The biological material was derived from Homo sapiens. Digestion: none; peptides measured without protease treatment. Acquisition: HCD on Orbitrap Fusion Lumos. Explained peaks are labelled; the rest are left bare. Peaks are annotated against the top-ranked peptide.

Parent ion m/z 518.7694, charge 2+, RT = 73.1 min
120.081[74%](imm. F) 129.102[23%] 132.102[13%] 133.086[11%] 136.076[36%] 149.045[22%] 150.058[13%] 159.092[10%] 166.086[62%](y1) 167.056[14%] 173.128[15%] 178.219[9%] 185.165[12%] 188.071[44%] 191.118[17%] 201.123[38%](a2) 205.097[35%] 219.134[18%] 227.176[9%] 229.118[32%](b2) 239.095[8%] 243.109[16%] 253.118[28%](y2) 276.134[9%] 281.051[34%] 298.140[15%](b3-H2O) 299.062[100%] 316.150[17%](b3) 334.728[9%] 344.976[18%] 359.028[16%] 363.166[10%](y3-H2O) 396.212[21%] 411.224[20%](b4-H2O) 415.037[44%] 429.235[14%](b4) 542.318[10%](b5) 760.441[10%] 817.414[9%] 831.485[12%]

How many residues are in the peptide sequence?
9 amino acid residues.

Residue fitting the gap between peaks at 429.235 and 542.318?
Difference 113.083, in line with leucine or isoleucine (L/I) (residue mass 113.084).

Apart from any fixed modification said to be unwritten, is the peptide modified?
No modifications to list.

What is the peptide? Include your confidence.
VESILNQSF
Est. probability: 99%

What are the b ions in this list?
b2, b3, b4 and b5.